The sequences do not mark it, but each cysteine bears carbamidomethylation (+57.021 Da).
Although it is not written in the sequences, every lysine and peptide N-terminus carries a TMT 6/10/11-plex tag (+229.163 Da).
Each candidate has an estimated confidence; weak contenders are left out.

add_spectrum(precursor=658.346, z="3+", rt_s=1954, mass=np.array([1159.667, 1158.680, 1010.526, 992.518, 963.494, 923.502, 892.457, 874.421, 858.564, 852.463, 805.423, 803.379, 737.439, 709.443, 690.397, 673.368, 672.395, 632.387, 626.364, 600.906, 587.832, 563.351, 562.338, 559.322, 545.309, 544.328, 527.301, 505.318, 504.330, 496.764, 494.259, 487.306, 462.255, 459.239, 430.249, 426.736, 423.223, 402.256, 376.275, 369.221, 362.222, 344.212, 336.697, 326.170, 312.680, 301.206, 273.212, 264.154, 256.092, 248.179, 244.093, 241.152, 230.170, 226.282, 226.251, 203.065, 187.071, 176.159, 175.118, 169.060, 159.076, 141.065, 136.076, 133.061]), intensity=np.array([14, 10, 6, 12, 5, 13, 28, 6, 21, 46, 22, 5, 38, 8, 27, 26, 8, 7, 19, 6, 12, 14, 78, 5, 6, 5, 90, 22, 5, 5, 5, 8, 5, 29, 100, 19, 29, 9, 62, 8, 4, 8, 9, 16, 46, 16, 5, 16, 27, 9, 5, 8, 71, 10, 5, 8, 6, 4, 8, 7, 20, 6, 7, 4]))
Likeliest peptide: AEPPLN[Deamidated]ASASDQGEK - 0.99
Mods: deamidation on N6; Chemical formula: C78[13C]8H139N19[15N]2O31; Monoisotopic mass: 1972.0155 Da; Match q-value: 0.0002; Protein: Hypoxia up-regulated protein 1 (HYOU1, Q9Y4L1); Protein positions: 926-940; Protein's organism: Homo sapiens; Observed mass: 1972.016 Da; Stretches of unproven order: P4-L5
Fragment annotation: 141.07 is int. AS-H2O | 159.08 is int. AS | 187.07 is int. N[Deamidated]A | 203.07 is int. SD | 230.17 is whole tag | 244.09 is int. DQ | 273.21 is a1+ | 301.21 is b1+ | 326.17 is int. PLN[Deamidated] | 336.70 is y4-H2O++ | 376.28 is y1+ | 402.26 is a2+ | 423.22 is int. PPLN[Deamidated] | 430.25 is b2+ | 487.31 is y2-H2O+ | 494.26 is int. PPLN[Deamidated]A | 505.32 is y2+ | 527.30 is b3+ | 544.33 is y3-H2O+ | 545.31 is y3-NH3+ | 562.34 is y3+ | 673.37 is y4-NH3+ | 690.40 is y4+ | 709.44 is a5+ | 737.44 is b5+ | 805.42 is y5+ | 852.46 is b6+ | 892.46 is y6+ | 923.50 is b7+ | 963.49 is y7+ | 992.52 is b8-H2O+ | 1010.53 is b8+

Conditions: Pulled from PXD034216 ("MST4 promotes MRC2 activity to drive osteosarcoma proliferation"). Biological source: Homo sapiens. Experimental condition: strain: SaOS-2; material: osteosarcoma cells; tmt mix: MST4 overexpression and empty vector control, three replicates each. Cleaved with trypsin. These are HCD spectra acquired on Orbitrap Fusion.